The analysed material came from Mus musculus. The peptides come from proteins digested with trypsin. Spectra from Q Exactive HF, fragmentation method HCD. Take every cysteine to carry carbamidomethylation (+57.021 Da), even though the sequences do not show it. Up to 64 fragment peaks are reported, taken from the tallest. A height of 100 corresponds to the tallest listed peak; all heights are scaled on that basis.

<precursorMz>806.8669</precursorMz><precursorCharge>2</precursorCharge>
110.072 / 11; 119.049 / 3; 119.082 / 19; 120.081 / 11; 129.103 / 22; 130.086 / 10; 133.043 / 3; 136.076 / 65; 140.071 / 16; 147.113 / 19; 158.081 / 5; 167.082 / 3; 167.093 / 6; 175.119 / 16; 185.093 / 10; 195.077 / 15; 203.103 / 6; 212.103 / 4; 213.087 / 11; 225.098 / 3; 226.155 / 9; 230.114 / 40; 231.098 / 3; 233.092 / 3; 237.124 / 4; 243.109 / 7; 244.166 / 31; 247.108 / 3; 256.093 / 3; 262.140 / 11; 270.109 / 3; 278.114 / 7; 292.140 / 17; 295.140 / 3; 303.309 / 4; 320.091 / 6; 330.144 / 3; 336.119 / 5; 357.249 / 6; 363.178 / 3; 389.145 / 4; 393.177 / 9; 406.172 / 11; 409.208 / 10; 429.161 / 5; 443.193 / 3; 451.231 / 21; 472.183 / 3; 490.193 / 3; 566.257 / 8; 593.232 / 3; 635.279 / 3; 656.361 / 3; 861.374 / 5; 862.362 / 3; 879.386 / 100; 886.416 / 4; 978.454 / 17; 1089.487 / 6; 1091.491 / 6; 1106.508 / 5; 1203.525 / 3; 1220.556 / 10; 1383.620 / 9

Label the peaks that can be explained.
y1: 175.119
y3: 451.231
y4: 566.257
y7: 879.386
y8: 978.454
y9: 1106.508
y10: 1220.556
y11: 1383.620
b2: 230.114
b3: 393.177
b5: 635.279
y7-18: 861.374
y7-17: 862.362
y9-17: 1089.487
y10-17: 1203.525
b2-18: 212.103
b2-17: 213.087
b4-17: 490.193
int PS-18: 167.082
int PS: 185.093
int NQ: 243.109
int YN: 278.114
int QYN: 406.172
int PSED: 429.161
imm(F): 120.081
imm(Y): 136.076

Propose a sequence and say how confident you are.
TQYNQVPSEDFER, confident